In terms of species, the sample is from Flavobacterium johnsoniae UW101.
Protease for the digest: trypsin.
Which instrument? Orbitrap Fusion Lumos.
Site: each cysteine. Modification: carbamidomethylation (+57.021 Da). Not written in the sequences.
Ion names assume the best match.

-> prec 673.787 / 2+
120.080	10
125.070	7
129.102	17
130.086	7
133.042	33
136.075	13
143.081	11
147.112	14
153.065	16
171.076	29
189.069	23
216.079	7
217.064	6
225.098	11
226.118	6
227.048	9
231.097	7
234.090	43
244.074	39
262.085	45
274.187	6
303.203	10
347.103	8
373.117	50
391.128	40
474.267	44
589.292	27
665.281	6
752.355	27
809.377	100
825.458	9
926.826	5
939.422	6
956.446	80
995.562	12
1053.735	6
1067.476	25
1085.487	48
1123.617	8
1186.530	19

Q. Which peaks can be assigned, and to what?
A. immonium F = 120.08 | y1-18 = 129.10 | y1-17 = 130.09 | a1 = 133.04 | immonium Y = 136.08 | y1 = 147.11 | internal-TE = 231.10 | a2 = 234.09 | b2-18 = 244.07 | b2 = 262.09 | y3 = 303.20 | b3-18 = 373.12 | b3 = 391.13 | y5 = 474.27 | y6 = 589.29 | y7 = 752.36 | y8 = 809.38 | y9-17 = 939.42 | y9 = 956.45 | y10-18 = 1067.48 | y10 = 1085.49 | y11 = 1186.53

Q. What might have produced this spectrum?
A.
#1 CTEFGYDGNGVK (confidence 0.99)

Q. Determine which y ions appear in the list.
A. y1, y3, y5, y6, y7, y8, y9, y10 and y11.

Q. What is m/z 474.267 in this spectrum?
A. You are looking at y5 at m/z 474.267, which corresponds to the last 5 residues (GNGVK), charge 1+.

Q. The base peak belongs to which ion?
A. It is y8 at m/z 809.377: the last 8 residues (GYDGNGVK), charge 1+.